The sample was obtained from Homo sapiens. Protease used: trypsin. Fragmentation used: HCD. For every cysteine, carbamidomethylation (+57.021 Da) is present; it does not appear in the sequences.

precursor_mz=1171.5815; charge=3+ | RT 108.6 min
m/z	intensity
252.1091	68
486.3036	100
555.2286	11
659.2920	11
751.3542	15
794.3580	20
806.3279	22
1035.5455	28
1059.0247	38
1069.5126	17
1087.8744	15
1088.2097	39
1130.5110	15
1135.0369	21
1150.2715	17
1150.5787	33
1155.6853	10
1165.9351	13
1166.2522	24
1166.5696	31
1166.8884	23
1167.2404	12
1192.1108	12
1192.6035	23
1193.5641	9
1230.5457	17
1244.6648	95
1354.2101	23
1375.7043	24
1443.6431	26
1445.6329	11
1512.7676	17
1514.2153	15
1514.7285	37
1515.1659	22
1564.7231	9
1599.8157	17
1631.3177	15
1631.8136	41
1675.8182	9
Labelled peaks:
b2: 252.1091
y4: 486.3036
int(PFYM[Oxidation]): 555.2286
b5: 659.2920
b6: 806.3279
y18++: 1035.5455
b18++: 1069.5126
y28+++: 1087.8744
y28+++ M+1: 1088.2097
b9: 1130.5110
b19++: 1135.0369
y21++: 1192.1108
y21++ M+1: 1192.6035
y11: 1244.6648
y24++: 1354.2101
y12: 1375.7043
b12: 1443.6431
y13: 1512.7676
b26++: 1514.2153
b26++ M+1: 1514.7285
y28++: 1631.3177
y28++ M+1: 1631.8136
y14: 1675.8182
Sequences that fit: {"NHPFYM[Oxidation]PLNPTDPLLAYHMPGLYNVDPTIR": 0.90}
Elemental formula: C162H238N40O44S2 | Calculated mass: 3511.7057 Da | Cleavages seen: 10 of 29 | Precursor neutral mass: 3511.723 Da